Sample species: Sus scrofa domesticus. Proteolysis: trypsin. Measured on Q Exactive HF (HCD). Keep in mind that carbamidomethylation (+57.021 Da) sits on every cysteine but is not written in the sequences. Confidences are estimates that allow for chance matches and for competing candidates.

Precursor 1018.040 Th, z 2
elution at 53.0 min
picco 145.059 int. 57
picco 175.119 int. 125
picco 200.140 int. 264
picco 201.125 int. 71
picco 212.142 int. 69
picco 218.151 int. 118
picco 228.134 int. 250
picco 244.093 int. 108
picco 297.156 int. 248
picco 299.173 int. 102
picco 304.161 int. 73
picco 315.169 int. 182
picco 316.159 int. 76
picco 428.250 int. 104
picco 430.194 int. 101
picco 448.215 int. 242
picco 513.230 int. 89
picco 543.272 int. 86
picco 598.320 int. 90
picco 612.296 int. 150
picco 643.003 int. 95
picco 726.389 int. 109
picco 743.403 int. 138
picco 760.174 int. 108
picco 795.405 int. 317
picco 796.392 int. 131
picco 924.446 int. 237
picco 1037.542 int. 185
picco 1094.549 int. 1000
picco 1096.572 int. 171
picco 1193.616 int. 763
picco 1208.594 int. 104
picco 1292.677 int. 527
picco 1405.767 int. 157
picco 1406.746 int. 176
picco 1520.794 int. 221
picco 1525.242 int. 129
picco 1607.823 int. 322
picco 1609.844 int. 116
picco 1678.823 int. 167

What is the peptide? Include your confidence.
  VTNLSDIVVGLESFIGSER (confidence 0.99)

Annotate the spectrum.
| m/z | ion |
|---|---|
| 145.059 | GS internal |
| 175.119 | y1 |
| 200.140 | NL-CO internal |
| 201.125 | b2 |
| 228.134 | NL internal |
| 297.156 | b3-H2O |
| 304.161 | y2 |
| 315.169 | b3 |
| 428.250 | b4 |
| 430.194 | NLSD internal |
| 448.215 | y4 |
| 612.296 | b6-H2O |
| 743.403 | b7 |
| 795.405 | y7 |
| 924.446 | y8 |
| 1094.549 | y10 |
| 1193.616 | y11 |
| 1292.677 | y12 |
| 1405.767 | y13 |
| 1520.794 | y14 |
| 1607.823 | y15 |